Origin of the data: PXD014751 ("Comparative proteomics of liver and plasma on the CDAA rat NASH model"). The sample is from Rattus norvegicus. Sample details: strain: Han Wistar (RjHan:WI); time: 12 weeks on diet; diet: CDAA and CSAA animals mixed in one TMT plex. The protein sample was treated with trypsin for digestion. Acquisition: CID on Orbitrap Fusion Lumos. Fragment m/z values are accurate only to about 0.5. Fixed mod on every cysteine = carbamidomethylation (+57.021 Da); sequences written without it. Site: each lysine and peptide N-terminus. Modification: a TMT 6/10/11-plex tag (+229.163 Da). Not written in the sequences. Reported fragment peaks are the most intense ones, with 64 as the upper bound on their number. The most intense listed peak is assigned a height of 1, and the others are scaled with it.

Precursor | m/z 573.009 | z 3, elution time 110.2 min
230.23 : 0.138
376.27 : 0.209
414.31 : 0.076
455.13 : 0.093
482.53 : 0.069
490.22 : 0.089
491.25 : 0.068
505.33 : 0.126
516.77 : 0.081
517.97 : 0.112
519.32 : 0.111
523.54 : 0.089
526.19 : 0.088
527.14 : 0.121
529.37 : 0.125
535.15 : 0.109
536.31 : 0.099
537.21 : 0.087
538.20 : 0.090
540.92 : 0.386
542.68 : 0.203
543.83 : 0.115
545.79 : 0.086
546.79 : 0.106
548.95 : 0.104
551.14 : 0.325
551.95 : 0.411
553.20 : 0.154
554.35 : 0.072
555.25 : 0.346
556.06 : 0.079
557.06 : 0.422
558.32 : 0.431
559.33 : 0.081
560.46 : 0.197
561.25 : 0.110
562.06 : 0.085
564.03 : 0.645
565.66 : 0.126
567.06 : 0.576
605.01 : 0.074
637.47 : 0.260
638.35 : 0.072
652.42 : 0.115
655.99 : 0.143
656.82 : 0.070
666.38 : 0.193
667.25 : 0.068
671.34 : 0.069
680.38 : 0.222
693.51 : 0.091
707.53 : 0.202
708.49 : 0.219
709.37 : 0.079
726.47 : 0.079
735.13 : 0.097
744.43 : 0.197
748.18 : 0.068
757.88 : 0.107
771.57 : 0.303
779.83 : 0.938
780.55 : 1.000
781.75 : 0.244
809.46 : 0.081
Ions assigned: 376.27 (y1), 637.47 (y3), 708.49 (y4), 809.46 (y5), 517.97 (y7²⁺), 652.42 (y9²⁺), 414.31 (b2), 780.55 (b5), 455.13 (b6²⁺), 505.33 (b7²⁺), 540.92 (b8²⁺), 671.34 (b10²⁺), 519.32 (y2-NH3), 567.06 (precursor-H2O³⁺), 638.35 (y3 iso1), 709.37 (y4 iso1)
Plausible peptides: {"ALRLPQTATCK": 0.99}
Calculated monoisotopic mass: 1716.0122 Da
Share of listed intensity explained: 30%
Cleavages seen: 7 of 10
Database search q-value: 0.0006
Measured neutral mass: 1716.005 Da